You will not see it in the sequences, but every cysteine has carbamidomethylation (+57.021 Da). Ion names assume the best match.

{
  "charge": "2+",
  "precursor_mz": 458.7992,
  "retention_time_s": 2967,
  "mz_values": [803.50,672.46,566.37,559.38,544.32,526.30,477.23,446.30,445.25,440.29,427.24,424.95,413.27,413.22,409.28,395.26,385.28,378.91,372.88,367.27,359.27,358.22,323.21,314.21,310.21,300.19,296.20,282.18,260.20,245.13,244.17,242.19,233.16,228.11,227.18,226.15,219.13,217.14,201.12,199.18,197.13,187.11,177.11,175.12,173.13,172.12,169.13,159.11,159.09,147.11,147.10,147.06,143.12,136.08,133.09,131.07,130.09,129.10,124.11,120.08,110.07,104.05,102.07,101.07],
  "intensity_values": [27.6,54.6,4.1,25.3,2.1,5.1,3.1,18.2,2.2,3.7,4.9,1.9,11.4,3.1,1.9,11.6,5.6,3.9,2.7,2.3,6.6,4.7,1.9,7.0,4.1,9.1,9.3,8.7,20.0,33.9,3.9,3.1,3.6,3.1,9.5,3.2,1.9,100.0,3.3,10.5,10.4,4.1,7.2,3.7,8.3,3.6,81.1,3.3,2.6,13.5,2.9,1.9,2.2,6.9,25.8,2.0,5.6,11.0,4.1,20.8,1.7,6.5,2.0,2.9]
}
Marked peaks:
147.11	y(1)
260.20	y(2)
359.27	y(3)
446.30	y(4)
559.38	y(5)
672.46	y(6)
803.50	y(7)
245.13	b(2)
358.22	b(3)
129.10	y(1)-H2O
130.09	y(1)-NH3
242.19	y(2)-H2O
217.14	a(2)
159.11	int(SV-CO)
173.13	int(LS-CO)
187.11	int(SV)
199.18	int(IL-CO)
201.12	int(LS)
227.18	int(IL)
282.18	int(LSV-H2O)
296.20	int(ILS-H2O)
300.19	int(LSV)
314.21	int(ILS)
413.27	int(ILSV)
445.25	int(MILS)
104.05	immonium M
Call: IMILSVLK, 99%
Mods: none | Error: +1.2 ppm | Cleavages seen: 7 of 7 | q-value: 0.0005 | Residues whose order the peaks leave open: none

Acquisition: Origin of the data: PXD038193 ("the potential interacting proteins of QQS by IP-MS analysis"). Material from Arabidopsis thaliana was analysed. Sample details: material: anthers; time: flower stage 12-15; genotype: wild type; extract: anti-FLAG immunoprecipitation. Digestion was done with trypsin. Spectra were acquired by HCD fragmentation; the instrument was LTQ.